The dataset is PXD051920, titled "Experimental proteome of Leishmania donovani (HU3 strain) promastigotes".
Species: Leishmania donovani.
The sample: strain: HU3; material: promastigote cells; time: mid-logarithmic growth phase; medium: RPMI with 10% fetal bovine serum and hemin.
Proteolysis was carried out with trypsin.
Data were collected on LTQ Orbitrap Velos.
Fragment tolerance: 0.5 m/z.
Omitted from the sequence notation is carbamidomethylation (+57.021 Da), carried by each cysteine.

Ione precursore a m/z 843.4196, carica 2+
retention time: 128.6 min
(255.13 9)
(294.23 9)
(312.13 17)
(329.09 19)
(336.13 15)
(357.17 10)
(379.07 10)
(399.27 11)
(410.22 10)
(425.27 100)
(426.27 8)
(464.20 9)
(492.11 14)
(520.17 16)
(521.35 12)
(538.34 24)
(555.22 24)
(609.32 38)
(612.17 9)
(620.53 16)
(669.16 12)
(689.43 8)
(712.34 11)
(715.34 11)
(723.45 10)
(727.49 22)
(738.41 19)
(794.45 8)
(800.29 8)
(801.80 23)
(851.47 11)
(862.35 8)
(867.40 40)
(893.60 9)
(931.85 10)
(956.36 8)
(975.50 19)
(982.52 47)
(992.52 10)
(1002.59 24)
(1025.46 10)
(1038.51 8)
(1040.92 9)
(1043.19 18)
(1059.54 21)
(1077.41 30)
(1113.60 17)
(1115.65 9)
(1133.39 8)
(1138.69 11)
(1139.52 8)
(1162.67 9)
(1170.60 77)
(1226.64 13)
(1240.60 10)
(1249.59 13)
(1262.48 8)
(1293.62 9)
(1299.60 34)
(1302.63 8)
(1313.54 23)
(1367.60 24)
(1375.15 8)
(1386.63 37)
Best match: SLVSEGMDEEAILHR (confident, 99%)
Monoisotopic mass: 1684.8090 Da | Explained intensity: 47% | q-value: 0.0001 | Source protein: Calpain cysteine protease family protein (CGC20_3980, A0A504WXZ6) | Location: 193-207 | Organism: Leishmania donovani | Measured neutral mass: 1684.825 Da | Residues whose order the peaks leave open: S1-V3, H14-R15
Marked peaks: {"425.27": "y3+", "1170.60": "y10+", "982.52": "y8+", "867.40": "y7+", "609.32": "y5+", "1386.63": "y12+", "1299.60": "y11+", "1077.41": "b10+", "555.22": "b6-H2O+", "538.34": "y4+", "738.41": "y6+", "312.13": "y2+", "1113.60": "y9+", "294.23": "y2-H2O+", "426.27": "y3+ M+1"}